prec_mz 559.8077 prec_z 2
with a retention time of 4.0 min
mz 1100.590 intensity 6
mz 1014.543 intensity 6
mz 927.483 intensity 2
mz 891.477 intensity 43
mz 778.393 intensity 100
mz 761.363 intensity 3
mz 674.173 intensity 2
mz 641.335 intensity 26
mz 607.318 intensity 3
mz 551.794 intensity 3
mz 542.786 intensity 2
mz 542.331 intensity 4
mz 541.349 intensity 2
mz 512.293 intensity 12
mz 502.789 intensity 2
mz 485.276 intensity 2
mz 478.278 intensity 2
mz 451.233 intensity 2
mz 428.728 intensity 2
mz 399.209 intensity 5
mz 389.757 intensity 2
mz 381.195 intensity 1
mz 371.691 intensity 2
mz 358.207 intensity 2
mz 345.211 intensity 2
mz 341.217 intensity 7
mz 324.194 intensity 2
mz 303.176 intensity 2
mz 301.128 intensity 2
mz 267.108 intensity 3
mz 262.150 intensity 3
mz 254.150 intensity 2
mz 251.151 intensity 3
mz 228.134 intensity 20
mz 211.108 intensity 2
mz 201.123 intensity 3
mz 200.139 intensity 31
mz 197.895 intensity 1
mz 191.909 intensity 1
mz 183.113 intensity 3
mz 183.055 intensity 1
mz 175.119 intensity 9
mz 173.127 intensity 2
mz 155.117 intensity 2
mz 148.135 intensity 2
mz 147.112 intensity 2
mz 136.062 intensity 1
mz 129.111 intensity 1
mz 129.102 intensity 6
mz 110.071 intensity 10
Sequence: NLIHEIHSR
P(correct): 99%
Modifications: none | Chemical formula: C48H79N17O14 | Share of listed intensity explained: 80% | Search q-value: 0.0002
What each peak is: imm. H 110.071, y1 175.119, a2 200.139, b2-NH3 211.108, b2 228.134, internal IH 251.151, y2 262.150, internal HE 267.108, b3-NH3 324.194, b3 341.217, y3-H2O 381.195, y3 399.209, b4 478.278, y8^2 502.789, y4 512.293, b5 607.318, y5 641.335, y6-NH3 761.363, y6 778.393, y7 891.477

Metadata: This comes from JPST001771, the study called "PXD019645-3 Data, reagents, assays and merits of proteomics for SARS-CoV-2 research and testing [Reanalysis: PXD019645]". Conditions of this sample: material: cells. Enzymatic digestion was performed using trypsin. What were the spectra measured on? Orbitrap Fusion Lumos.